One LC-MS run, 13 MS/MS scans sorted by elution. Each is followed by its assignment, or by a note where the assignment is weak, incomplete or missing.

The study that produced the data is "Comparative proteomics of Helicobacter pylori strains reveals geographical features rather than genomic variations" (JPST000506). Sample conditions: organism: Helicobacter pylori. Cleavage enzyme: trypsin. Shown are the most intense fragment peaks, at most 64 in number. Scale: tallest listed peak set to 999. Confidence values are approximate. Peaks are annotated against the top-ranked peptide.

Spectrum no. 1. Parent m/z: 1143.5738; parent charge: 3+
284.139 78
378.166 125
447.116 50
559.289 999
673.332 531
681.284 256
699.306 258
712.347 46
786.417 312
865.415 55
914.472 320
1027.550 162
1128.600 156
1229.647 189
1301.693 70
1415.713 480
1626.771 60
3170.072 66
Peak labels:
internal-PW 284.139
b3 378.166
y4 559.289
y5 673.332
b6-H2O 681.284
b6 699.306
y6 786.417
y7 914.472
y8 1027.550
y9 1128.600
y10 1229.647
y12 1415.713
Putative peptide: VDYYGTPTALNQVGSVM(ox)SLDATTLQINPWEK via the M+1 peak, probability 0.80; alternatively VDYYGTPTALN(deam)QVGSVM(ox)SLDATTLQINPWEK, probability 0.10; alternatively another sequence or form, probability 0.10
Deamidation and a 13C precursor both add about 1 Da.
Protein match: Ribosome-recycling factor (frr, A0A1V3AZD3)

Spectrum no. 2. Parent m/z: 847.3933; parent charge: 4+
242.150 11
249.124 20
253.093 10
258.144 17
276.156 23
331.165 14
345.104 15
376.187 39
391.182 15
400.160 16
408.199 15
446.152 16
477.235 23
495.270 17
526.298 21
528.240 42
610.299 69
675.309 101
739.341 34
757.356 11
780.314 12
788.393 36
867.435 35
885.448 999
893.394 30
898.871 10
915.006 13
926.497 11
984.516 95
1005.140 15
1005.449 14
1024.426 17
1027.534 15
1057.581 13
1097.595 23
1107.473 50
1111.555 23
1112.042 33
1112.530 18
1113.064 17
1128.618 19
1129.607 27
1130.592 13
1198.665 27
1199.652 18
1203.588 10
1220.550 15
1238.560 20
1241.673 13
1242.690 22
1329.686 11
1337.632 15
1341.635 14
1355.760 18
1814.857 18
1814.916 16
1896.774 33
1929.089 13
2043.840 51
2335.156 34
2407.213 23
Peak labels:
internal-AIG 242.150
internal-FT 249.124
internal-HD 253.093
y2-H2O 258.144
y2 276.156
internal-NN(deam)D 345.104
b3 376.187
y3 391.182
internal-FHD 400.160
internal-GNVH 408.199
internal-TNN(deam)D 446.152
b4 477.235
internal-PIFH 495.270
y4 528.240
internal-PIFHD 610.299
y5 675.309
internal-PIFHDE 739.341
y6 788.393
y7-H2O 867.435
y7 885.448
y8 984.516
y9 1097.595
y11 1329.686
y20 2335.156
Putative peptide: DIFTNN(deam)DC(cam)AIGNVHPC(cam)DIMTLVPIFHDEK, probability 0.35; alternatively DIFTN(deam)NDC(cam)AIGNVHPC(cam)DIMTLVPIFHDEK, probability 0.30; alternatively DIFTNNDC(cam)AIGN(deam)VHPC(cam)DIMTLVPIFHDEK, probability 0.25
Positional isomers that this scan does not fully resolve.

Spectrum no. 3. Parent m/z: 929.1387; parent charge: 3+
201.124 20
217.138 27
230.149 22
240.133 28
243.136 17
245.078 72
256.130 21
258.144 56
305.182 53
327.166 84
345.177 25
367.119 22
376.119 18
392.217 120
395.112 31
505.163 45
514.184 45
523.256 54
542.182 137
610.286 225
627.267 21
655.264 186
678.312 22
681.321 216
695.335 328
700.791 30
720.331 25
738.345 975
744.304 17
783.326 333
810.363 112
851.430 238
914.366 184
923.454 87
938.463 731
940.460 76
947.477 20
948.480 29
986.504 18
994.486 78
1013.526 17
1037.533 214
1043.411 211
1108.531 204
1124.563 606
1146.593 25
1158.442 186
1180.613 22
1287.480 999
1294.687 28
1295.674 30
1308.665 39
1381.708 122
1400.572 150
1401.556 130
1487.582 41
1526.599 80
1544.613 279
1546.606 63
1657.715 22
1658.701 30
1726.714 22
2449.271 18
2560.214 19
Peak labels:
y6-NH3 678.312
y6 695.335
y7 810.363
y8 923.454
y9 994.486
y10 1108.531
y12 1308.665
Putative peptide: M(ox)LSSLSSQIAQISNSLNALDPNSYSK via the M+1 peak, probability 0.55; alternatively another sequence or form, probability 0.45

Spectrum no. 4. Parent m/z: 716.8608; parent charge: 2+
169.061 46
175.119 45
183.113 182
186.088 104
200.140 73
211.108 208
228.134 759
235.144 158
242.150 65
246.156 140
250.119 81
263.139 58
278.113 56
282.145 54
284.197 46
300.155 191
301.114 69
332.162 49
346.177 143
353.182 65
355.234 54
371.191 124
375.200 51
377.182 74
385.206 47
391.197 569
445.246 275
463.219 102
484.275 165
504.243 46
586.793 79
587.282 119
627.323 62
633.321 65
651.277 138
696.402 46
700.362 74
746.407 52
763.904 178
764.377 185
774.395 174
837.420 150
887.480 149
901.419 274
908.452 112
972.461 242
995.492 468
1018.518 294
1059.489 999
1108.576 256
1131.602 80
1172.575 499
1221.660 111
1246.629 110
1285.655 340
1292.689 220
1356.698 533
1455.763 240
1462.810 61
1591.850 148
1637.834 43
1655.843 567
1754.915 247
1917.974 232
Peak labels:
b2-NH3 169.061
y1 175.119
b2 186.088
b3 301.114
y5 627.323
y6 774.395
y7 887.480
y8 1018.518
y9 1131.602
y10 1246.629
Putative peptide: NADIMLFSAFFR via the M+1 peak, probability 0.90
Modified residues: none
Monoisotopic mass: 1430.7017 Da
Cleavages seen: 7 of 11

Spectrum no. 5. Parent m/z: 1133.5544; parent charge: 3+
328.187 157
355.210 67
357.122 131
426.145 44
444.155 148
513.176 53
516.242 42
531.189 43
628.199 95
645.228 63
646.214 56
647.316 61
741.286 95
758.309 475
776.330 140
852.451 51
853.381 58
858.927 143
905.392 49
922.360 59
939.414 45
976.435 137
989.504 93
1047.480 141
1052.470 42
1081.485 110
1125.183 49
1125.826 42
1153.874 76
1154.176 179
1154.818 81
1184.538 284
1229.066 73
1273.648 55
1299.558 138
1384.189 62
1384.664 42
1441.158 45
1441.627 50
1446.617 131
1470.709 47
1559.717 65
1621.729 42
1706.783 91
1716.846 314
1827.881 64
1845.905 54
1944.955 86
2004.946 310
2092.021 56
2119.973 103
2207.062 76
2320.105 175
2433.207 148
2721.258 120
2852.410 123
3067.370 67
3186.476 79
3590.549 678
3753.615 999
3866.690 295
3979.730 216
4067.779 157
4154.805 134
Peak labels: none
Putative peptide: no reliable match

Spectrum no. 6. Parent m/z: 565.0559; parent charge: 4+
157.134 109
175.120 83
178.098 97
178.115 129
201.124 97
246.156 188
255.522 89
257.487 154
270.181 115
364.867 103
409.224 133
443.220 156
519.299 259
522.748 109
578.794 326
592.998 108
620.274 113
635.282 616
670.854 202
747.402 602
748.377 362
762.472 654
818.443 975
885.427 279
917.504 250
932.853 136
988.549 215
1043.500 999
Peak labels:
y1 175.120
internal-IS 201.124
y2 246.156
y7++ 443.220
b4 519.299
y10++ 578.794
y5 635.282
y12++ 670.854
b6 747.402
y6 748.377
b7 818.443
y7 885.427
b8 917.504
b9 988.549
y9 1043.500
Putative peptide: KLNYVEAVALISAHIMEEAR, probability 0.99
Modified residues: none
Monoisotopic mass: 2256.1936 Da
Cleavages seen: 12 of 19
Protein match: Urease subunit alpha (ureA, P14916)

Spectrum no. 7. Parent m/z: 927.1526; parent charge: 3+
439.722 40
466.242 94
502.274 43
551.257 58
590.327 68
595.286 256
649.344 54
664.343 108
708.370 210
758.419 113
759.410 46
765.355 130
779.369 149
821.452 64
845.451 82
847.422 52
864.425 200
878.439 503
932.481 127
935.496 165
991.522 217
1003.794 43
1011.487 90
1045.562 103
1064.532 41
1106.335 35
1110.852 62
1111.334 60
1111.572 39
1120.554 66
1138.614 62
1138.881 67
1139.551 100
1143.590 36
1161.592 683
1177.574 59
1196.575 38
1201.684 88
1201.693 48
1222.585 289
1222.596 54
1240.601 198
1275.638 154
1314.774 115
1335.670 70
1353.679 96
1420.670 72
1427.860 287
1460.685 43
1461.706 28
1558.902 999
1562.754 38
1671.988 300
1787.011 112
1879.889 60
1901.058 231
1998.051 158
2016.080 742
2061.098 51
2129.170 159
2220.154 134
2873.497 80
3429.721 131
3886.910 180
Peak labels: none
Putative peptide: unknown

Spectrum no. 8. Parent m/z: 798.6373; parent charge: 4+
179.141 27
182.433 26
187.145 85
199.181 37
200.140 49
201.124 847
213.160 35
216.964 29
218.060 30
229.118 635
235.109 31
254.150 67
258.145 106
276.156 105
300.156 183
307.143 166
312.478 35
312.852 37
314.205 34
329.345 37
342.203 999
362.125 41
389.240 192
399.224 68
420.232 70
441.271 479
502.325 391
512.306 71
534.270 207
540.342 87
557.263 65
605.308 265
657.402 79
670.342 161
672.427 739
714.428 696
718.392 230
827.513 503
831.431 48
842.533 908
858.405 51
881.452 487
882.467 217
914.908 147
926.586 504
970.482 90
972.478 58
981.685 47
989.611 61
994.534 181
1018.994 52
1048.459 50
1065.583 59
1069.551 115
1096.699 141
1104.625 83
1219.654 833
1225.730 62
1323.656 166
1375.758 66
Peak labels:
a2 201.124
b2 229.118
y2-H2O 258.145
y2 276.156
a3 314.205
b3 342.203
y3 389.240
b4 399.224
y4 502.325
Putative peptide: EVIGSEFAKETHLM(ox)EFEEGYSTSAIIEK via the M+1 peak, probability 0.60; alternatively another sequence or form, probability 0.40

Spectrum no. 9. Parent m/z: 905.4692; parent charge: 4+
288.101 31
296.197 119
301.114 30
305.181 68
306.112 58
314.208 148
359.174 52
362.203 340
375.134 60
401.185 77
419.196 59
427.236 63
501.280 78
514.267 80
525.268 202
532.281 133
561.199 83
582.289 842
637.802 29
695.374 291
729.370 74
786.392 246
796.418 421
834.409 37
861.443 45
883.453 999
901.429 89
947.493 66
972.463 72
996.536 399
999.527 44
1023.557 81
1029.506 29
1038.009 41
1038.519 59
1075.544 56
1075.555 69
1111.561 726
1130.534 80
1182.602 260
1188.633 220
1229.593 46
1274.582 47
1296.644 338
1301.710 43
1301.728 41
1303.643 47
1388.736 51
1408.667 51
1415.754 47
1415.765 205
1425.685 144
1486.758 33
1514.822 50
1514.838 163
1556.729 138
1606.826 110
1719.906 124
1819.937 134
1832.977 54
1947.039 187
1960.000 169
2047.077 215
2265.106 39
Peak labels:
internal-SMS-H2O 288.101
b3-H2O 296.197
internal-NAD 301.114
y3 305.181
internal-SMS 306.112
b3 314.208
y4 362.203
internal-ISMS 419.196
b4-H2O 427.236
b5-H2O 514.267
y5 525.268
b5 532.281
y6 582.289
y7 695.374
y8 796.418
y9 883.453
y10 996.536
b20++ 1023.557
y11 1111.561
y12 1182.602
y13 1296.644
y14-NH3 1408.667
y14 1425.685
b16 1606.826
b17 1719.906
b19 1947.039
Putative peptide: IISMSPPSSGGTHLIQILNVM(ox)ENADLSTLGYGASK via the M+1 peak, probability 0.90
Modified residues: oxidation on M21
Monoisotopic mass: 3616.8117 Da
Cleavages seen: 18 of 34

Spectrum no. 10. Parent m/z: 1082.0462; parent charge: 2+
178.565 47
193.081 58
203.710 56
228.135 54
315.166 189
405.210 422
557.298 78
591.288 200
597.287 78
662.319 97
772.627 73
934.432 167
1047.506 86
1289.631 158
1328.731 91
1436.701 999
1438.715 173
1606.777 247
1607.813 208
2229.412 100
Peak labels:
internal-LN 228.135
b3 315.166
y4 405.210
b5 557.298
y5 591.288
b6-NH3 597.287
y6 662.319
y9 934.432
y10 1047.506
y12 1289.631
y13 1436.701
y15 1606.777
Putative peptide: SLNLEGIFNQLSNAAWSGNK, probability 0.90
Modified residues: none
Monoisotopic mass: 2162.0756 Da
Cleavages seen: 9 of 19
Protein match: 2,3,4,5-tetrahydropyridine-2,6-dicarboxylate N-succinyltransferase (dapD, O25343)

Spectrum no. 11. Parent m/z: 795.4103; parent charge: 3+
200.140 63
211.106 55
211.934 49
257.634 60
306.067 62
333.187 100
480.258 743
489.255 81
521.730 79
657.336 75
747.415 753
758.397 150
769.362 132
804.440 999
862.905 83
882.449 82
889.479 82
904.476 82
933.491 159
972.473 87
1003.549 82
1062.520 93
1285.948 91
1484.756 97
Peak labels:
y3 333.187
y4 480.258
internal-PFML 489.255
y7 747.415
y8 804.440
y9 933.491
y10 1062.520
Putative peptide: TPFMLSILLTSDEEGPGIFGTR via the M+3 peak, probability 0.90
Modified residues: none
Monoisotopic mass: 2380.1984 Da
Cleavages seen: 6 of 21

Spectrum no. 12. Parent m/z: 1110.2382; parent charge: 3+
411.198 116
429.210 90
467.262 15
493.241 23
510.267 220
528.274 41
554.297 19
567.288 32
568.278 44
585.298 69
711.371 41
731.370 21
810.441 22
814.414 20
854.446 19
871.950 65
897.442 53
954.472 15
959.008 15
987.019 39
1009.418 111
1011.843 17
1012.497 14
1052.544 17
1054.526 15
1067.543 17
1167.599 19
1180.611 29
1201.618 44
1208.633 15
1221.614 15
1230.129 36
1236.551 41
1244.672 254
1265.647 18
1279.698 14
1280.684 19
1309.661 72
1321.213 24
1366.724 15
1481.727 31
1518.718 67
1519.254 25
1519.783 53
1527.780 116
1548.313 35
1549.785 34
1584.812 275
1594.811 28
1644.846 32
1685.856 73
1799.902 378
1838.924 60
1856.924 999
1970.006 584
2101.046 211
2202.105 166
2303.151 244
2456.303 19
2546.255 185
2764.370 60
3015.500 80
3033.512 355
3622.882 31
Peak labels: none
Putative peptide: none found

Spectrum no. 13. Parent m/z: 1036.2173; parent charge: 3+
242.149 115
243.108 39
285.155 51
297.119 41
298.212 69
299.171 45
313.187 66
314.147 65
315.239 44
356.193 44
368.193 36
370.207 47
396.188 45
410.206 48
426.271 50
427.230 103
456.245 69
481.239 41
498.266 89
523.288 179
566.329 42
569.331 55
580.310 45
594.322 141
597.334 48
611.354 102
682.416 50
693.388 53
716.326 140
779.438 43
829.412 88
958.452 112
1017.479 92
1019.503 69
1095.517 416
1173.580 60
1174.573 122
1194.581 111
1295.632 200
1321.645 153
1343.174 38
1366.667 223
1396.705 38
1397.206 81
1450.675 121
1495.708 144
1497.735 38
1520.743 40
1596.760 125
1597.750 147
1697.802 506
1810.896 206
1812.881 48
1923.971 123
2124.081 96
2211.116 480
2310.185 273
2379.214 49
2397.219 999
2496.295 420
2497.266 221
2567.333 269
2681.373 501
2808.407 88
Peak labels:
b2 242.149
b3 370.207
b4-NH3 410.206
b4 427.230
b5-NH3 523.288
b6-NH3 580.310
b6 597.334
y19 2379.214
Putative peptide: IQQGLGQKPLFNNKQEC(cam)WNFIISRGK via the M+3 peak, probability 0.60; alternatively another sequence or form, probability 0.40